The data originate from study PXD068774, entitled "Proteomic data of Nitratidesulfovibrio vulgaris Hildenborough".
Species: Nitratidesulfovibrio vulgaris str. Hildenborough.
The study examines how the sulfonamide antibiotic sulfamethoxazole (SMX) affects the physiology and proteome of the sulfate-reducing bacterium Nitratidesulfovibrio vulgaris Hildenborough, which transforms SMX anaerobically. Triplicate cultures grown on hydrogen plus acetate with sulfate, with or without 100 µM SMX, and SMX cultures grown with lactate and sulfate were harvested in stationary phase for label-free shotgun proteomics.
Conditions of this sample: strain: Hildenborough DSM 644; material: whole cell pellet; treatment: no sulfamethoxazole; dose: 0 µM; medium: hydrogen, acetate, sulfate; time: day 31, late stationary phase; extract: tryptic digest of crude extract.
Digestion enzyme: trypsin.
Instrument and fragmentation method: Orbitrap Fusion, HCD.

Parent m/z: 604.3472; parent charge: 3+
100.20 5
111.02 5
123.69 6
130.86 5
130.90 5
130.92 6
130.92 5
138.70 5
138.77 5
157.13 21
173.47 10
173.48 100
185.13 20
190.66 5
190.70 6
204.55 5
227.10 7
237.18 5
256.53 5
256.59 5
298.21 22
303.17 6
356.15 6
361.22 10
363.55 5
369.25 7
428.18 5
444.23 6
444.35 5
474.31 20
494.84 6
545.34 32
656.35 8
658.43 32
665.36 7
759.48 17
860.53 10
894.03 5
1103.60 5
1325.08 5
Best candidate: ALIIAPEENTTLALSVR - 0.99
Mods: none
Calculated monoisotopic mass: 1810.0200 Da
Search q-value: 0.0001
Protein's organism: Nitratidesulfovibrio vulgaris
Residues the ladder does not order: A1-L2, I4-A5, P6-N9, S15-R17
Marked peaks:
361.22: y3
474.31: y4
545.34: y5
658.43: y6
759.48: y7
860.53: y8
665.36: y12^2
185.13: b2
298.21: b3
656.35: y12-H2O^2
157.13: a2
227.10: internal PE
356.15: internal PEE